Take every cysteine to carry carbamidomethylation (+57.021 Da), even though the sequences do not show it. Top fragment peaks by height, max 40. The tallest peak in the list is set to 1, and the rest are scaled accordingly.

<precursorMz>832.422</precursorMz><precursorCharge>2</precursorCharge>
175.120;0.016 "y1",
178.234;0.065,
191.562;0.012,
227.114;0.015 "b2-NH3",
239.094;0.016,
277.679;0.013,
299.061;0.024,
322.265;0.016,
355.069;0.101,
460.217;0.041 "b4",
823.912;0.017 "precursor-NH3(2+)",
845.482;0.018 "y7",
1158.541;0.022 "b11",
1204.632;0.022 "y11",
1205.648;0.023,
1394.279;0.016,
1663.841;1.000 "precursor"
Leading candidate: SRTDSSGQPIEALFR (prob. 90%)
Mods: none; Monoisotopic mass: 1662.8325 Da; Share of listed intensity explained: 80%; Bonds covered: 4 of 14; Source protein: Melanotransferrin (LOC113495295, A0A7E5VN77); Residues: 405-419; Observed mass: 1662.829 Da

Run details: The study's record names Spodoptera frugiperda and Trichoplusia ni. Sample conditions: strain: High Five; material: cells; extract: tryptic peptides, high pH reversed-phase prefractionated; method: MaxQuant Andromeda peak list, HCD FTMS. The protein sample was treated with trypsin for digestion. These are deconvoluted peaks, so an ion of higher charge, the precursor included, can appear at its 1+ m/z.